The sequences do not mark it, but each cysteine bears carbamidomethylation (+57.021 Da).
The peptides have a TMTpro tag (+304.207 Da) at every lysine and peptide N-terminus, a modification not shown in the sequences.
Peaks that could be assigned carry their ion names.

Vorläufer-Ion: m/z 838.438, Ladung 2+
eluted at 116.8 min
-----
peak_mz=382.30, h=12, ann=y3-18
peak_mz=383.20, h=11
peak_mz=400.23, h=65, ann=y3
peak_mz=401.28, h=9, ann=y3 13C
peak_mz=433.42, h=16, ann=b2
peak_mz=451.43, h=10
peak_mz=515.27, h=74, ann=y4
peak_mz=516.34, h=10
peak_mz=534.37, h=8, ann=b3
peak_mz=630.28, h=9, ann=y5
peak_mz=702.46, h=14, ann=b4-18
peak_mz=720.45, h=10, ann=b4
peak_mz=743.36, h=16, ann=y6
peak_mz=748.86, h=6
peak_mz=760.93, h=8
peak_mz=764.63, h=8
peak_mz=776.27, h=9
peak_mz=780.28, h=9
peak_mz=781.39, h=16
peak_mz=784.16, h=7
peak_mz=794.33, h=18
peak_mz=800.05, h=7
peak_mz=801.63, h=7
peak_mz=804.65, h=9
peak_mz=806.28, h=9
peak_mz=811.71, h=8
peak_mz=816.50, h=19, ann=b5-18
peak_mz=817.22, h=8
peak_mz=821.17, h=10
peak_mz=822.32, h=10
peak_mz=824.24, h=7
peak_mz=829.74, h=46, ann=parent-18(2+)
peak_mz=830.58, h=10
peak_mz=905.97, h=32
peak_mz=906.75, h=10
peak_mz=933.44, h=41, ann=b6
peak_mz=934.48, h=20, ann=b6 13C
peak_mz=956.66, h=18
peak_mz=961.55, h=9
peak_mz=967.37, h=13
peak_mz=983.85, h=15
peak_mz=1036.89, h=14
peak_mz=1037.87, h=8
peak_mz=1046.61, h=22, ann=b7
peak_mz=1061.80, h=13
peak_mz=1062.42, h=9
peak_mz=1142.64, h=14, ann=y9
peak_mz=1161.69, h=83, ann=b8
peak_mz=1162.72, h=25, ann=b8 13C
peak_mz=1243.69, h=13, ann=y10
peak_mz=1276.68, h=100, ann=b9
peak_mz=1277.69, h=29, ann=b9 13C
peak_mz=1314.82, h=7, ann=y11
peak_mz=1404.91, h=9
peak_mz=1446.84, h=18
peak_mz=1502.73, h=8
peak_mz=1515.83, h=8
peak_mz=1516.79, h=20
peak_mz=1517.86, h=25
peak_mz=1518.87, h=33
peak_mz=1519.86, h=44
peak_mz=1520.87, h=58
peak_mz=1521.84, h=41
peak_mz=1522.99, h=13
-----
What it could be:
1. GATWNVLDDQPR 99%
Modified residues: only the fixed ones; Molecular formula: C67[13C]7H115N19[15N]2O23; Calculated mass: 1674.8650 Da; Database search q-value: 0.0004; Taxon: Homo sapiens; Residues whose order the peaks leave open: N5-V6, Q10-R12

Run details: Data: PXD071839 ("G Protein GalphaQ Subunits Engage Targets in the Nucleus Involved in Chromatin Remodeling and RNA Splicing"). Source organism: Homo sapiens. Sample conditions: strain: HEK293A; material: cells; extract: streptavidin pulldown of biotinylated proteins; multiplexed conditions: Galphaq(Q209L)-TurboID, Galphaq(wild type)-TurboID, TurboID-CaaX control. Cleavage enzyme: trypsin. Instrument = Orbitrap Fusion; fragmentation = CID. Expect fragment mass errors of up to 0.5 m/z.